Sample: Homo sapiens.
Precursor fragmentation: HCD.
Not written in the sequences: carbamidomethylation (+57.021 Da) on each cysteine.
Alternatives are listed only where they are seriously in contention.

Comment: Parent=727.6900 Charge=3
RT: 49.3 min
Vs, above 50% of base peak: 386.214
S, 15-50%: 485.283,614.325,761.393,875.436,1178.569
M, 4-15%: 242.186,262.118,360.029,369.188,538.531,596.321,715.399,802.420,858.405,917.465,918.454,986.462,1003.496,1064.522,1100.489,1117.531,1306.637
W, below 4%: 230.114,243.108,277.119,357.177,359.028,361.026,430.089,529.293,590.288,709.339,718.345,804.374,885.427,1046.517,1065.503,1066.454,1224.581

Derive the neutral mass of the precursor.
Using (m/z − 1.00728) × 3, the mass is 2180.048 Da.

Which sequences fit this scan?
IKEASSVSDFNQNFEVPNR
Chance of being right: 99%

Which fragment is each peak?
242.186 (b2); 243.108 (NQ internal); 262.118 (FN internal); 277.119 (FE internal); 369.188 (y3-NH3); 386.214 (y3); 485.283 (y4); 529.293 (b5); 596.321 (y5-H2O); 614.325 (y5); 715.399 (b7); 761.393 (y6); 858.405 (y7-NH3); 875.436 (y7); 917.465 (b9); 986.462 (y8-NH3); 1003.496 (y8); 1046.517 (b10-H2O); 1064.522 (b10); 1117.531 (y9); 1178.569 (b11); 1306.637 (b12)

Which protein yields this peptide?
Myeloid cell nuclear differentiation antigen (MNDA, P41218), residues 280 to 298.

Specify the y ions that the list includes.
y3, y4, y5, y6, y7, y8 and y9.

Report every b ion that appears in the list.
b2, b5, b7, b9, b10, b11 and b12.